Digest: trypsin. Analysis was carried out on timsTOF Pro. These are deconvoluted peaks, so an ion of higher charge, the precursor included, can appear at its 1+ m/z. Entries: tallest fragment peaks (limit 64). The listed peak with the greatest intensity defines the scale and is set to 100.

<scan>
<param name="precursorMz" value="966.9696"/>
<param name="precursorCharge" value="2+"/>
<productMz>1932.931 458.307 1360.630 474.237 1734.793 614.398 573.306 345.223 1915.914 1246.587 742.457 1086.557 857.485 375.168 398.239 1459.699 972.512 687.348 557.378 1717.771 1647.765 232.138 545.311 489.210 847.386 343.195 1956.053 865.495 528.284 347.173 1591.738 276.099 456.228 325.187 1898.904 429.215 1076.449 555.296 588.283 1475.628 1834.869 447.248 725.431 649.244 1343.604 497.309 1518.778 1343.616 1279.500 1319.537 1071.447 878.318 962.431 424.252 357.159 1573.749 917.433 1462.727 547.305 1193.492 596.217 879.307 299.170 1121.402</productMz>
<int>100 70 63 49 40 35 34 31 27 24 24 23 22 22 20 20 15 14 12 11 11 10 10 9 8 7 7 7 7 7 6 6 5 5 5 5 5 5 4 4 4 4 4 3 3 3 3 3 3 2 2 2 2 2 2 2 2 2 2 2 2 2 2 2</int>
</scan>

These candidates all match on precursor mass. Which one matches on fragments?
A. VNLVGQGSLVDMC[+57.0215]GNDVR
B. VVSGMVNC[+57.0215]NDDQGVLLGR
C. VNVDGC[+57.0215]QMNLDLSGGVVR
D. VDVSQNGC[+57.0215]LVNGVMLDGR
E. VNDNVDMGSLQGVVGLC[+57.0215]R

Choose B, VVSGMVNC[+57.0215]NDDQGVLLGR. Matches (b and y ions) = 1 for A, 23 for B, 1 for C, 3 for D and 2 for E.

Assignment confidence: firm
Peaks accounted for:
232.138,y2
276.099,internal SGM
325.187,b4-H2O
343.195,b4
345.223,y3
375.168,internal VSGM
398.239,internal QGVL
456.228,b5-H2O
458.307,y4
474.237,b5
545.311,a6
555.296,b6-H2O
557.378,y5
573.306,b6
614.398,y6
687.348,b7
725.431,y7-NH3
742.457,y7
847.386,b8
857.485,y8
917.433,y17++
972.512,y9
1076.449,b10
1086.557,y10
1246.587,y11
1319.537,b12
1343.604,y12-NH3
1360.630,y12
1459.699,y13
1475.628,b14
1647.765,y15
1717.771,y16-NH3
1734.793,y16
1932.931,prec